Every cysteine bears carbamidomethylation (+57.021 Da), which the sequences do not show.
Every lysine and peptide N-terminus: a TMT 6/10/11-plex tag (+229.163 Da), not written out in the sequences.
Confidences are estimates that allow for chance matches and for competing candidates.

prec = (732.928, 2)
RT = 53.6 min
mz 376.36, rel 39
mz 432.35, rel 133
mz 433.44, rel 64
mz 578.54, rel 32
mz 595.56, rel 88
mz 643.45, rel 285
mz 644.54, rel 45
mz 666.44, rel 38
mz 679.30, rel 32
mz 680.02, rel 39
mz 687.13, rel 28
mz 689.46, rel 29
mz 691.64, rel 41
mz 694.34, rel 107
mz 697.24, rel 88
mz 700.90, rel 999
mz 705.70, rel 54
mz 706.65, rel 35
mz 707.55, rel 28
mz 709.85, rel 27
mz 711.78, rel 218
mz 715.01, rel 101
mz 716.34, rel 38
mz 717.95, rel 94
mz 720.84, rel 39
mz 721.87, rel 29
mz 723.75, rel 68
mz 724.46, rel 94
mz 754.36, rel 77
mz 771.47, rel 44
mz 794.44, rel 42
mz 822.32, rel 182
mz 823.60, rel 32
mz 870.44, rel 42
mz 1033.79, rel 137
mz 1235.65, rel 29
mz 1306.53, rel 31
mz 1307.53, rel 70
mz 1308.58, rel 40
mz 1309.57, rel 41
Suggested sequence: SDYVQPLGK 0.99
Chemical formula: C61[13C]8H111N13[15N]2O19
Theoretical neutral mass: 1463.8390 Da
Share of listed intensity explained: 32%
Cleavages seen: 5 of 8
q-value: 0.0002
Source protein: LanC-like protein 3 (LANCL3, Q6ZV70)
Observed mass: 1463.841 Da
Identified fragments:
y1: 376.36
y4: 643.45
y5: 771.47
y6: 870.44
y7: 1033.79
b2: 432.35
b3: 595.56
b4: 694.34
b5: 822.32
a4: 666.44
a5: 794.44
y4 13C: 644.54

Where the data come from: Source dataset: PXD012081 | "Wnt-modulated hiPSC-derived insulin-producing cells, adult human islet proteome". Material from Homo sapiens was analysed. Conditions of this sample: run type: fraction series; material: hiPSC-derived pancreatic endocrine cells and adult pancreatic islets (mixed in TMT pool); extract: basic pH reversed-phase peptide fraction. Cleaved with trypsin. Instrument = Orbitrap Fusion; fragmentation = CID. The fragment scans are low resolution (about ±0.5 m/z).